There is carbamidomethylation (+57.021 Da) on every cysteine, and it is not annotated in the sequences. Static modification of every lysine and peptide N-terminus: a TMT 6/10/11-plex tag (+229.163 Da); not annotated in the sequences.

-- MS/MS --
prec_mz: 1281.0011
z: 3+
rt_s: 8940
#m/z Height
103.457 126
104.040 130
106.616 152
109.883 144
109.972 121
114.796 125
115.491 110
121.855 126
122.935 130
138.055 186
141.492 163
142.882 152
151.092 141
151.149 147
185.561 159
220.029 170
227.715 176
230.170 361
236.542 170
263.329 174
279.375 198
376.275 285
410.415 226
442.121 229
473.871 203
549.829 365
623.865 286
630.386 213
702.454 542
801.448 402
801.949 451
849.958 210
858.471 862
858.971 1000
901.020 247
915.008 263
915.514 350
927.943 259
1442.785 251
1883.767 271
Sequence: KDPEGLFLQDNIVAEFSVDENGQMSATAK (about even, 60%) / anything else (about even, 40%)
Annotated peaks:
m/z 376.28: y(1)
m/z 702.45: b(2)
m/z 549.83: b(6)^2
m/z 801.45: b(10)^2
m/z 858.47: b(11)^2
m/z 915.01: b(12)^2
m/z 849.96: b(11)-17^2
m/z 230.17: tag ion
m/z 801.95: b(10)^2+i
m/z 858.97: b(11)^2+i
m/z 915.51: b(12)^2+i

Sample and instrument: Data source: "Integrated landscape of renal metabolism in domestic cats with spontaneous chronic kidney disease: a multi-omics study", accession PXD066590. Taxon: Felis catus. enzyme=trypsin. MS/MS acquired on Orbitrap Fusion Lumos.